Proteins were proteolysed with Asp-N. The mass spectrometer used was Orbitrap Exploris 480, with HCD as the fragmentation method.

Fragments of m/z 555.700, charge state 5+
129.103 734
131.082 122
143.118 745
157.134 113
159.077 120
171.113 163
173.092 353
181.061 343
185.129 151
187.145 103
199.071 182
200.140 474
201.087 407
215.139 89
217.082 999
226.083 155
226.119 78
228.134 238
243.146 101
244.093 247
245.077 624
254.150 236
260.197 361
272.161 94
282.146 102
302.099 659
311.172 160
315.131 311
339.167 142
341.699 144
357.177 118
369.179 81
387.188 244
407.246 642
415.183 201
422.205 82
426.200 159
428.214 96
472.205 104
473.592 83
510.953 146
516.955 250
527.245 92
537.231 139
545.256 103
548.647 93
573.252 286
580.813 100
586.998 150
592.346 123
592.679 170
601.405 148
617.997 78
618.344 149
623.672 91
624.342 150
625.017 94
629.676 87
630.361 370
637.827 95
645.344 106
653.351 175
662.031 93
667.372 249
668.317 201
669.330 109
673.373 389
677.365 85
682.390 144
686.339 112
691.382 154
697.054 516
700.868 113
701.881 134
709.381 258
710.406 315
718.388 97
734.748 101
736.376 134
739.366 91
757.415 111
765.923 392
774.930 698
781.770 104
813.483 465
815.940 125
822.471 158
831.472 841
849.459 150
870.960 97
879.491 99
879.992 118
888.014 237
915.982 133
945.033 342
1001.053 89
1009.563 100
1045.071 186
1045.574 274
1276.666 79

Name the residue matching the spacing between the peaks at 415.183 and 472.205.
Difference 57.022, in line with glycine (G) (residue mass 57.021).

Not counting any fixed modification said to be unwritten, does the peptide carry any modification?
No, there is none to report.

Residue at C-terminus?
Leucine or isoleucine [L/I].

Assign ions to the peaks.
260.197 y2+, 601.405 y5+, 813.483 y7+, 407.246 y7++, 618.344 y10++, 710.406 y12++, 774.930 y13++, 516.955 y13+++, 831.472 y14++, 888.014 y15++, 592.346 y15+++, 945.033 y16++, 630.361 y16+++, 1009.563 y17++, 673.373 y17+++, 1045.071 y18++, 697.054 y18+++, 734.748 y19+++, 245.077 b2+, 302.099 b3+, 415.183 b4+, 472.205 b5+, 573.252 b6+, 686.339 b7+, 765.923 y13-H2O++, 822.471 y14-H2O++, 1001.053 y17-NH3++, 739.366 b8-H2O+, 217.082 a2+, 387.188 a4+, 545.256 a6+, 131.082 internal GT-CO, 143.118 internal GI-CO, 157.134 internal LA-CO, 159.077 internal GT, 171.113 internal GI, 173.092 internal AE-CO, 185.129 internal LA, 187.145 internal TL-CO, 200.140 internal NL-CO, 201.087 internal AE, 215.139 internal TL, 226.083 internal EN-H2O, 228.134 internal NL, 243.146 internal NK, 244.093 internal EN, 254.150 internal IGT-H2O, 272.161 internal IGT, 315.131 internal AEN, 339.167 internal ENL-H2O, 357.177 internal ENL, 426.200 internal PDVN, 428.214 internal LAEN, 682.390 internal PDVNKK, 592.679 y15+++ isotope, 1045.574 y18++ isotope

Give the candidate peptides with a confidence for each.
DEGIGTLAENLLEALREHPDVNKKI (firm, 99%)

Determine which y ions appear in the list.
y2, y5, y7, y10, y12, y13, y14, y15, y16, y17, y18 and y19.

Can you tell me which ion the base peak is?
The signal at m/z 217.082 is annotated a2+: the first 2 residues (DE), charge 1+, minus CO.

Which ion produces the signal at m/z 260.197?
m/z 260.197 is assigned as y2+, that is, the last 2 residues (KI), charge 1+.